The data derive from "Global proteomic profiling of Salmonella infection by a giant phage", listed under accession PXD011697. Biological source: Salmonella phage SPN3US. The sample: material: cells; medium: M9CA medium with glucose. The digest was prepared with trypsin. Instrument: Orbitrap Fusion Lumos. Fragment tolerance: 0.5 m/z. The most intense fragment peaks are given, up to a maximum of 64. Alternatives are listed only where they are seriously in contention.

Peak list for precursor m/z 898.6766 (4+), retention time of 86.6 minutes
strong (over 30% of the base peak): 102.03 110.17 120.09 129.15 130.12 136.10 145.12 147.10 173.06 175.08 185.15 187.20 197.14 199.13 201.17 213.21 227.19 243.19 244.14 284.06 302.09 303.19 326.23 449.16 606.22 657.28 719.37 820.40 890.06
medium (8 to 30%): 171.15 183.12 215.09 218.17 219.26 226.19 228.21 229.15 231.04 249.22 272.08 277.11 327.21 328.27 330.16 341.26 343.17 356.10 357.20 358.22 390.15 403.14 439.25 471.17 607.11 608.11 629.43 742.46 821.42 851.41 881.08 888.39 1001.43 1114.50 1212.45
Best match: DGEFVDGVNLHTVTMSHPDIIEDSYTISETAAK
Match confidence: fairly confident
Runners-up: none found
Chemical formula: C155H239N39O57S
Precursor error: +1.4 ppm
Share of listed intensity explained: 39%
Cleavages seen: 9 of 32
From protein: DNA-directed RNA polymerase (SPN3US_0034, G5DEC7)
Protein positions: 166-198
Species: Salmonella phage
Precursor neutral mass: 3590.677 Da
Order not fixed by the main ion series: D1-G2, V5-Y25, S28-E29, T30-A31
What each peak is:
110.17 immonium H
120.09 immonium F
129.15 y1-H2O
136.10 immonium Y
145.12 a2 or y3 2+
147.10 y1
173.06 b2
218.17 y2
272.08 y3-NH3
284.06 b3-H2O
302.09 b3
390.15 y4
449.16 b4
606.22 y6
607.11 y6 M+1
719.37 y7
820.40 y8
821.42 y8 M+1